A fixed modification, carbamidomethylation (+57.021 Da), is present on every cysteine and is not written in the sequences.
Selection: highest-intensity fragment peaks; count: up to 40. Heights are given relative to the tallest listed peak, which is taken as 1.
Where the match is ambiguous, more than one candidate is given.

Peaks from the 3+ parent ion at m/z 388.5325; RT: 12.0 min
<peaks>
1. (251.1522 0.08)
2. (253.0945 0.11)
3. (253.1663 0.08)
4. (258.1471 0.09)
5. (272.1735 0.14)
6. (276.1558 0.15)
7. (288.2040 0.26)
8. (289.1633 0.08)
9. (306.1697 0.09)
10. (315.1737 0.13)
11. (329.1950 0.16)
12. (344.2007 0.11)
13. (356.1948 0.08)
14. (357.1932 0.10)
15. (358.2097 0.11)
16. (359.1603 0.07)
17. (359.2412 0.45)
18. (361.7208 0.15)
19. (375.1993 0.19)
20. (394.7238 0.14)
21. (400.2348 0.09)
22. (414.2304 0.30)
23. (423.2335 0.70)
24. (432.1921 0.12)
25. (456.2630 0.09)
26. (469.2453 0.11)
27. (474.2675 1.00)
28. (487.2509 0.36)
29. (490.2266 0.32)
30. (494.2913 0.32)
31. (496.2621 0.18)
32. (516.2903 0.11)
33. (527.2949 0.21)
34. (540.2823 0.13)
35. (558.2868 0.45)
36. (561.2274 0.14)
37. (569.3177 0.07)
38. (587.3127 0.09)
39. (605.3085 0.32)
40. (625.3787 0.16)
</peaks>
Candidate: LREQFDEAR
Probability: 90%
Modified residues: none | Molecular formula: C49H78N16O17 | Theoretical neutral mass: 1162.5731 Da | Mass error: +2.2 ppm | Share of listed intensity explained: 11% | Taxon: Myxococcus xanthus | Measured neutral mass: 1162.576 Da
Peak identities:
- b2-NH3, 253.1663
- y3-H2O, 357.1932
- y3, 375.1993
- y4, 490.2266
- b4, 527.2949
Probable co-eluting peptide: KTQEAMNAIR/3 at m/z 387.87, with y2 288.2040, b3 358.2097, y3 359.2412, b4 487.2509, b5 558.2868

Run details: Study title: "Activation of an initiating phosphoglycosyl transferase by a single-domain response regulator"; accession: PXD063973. Sample organism: Myxococcus xanthus DK 1622. Digestion was done with trypsin. Instrument: Orbitrap Exploris 480 (fragmentation by HCD).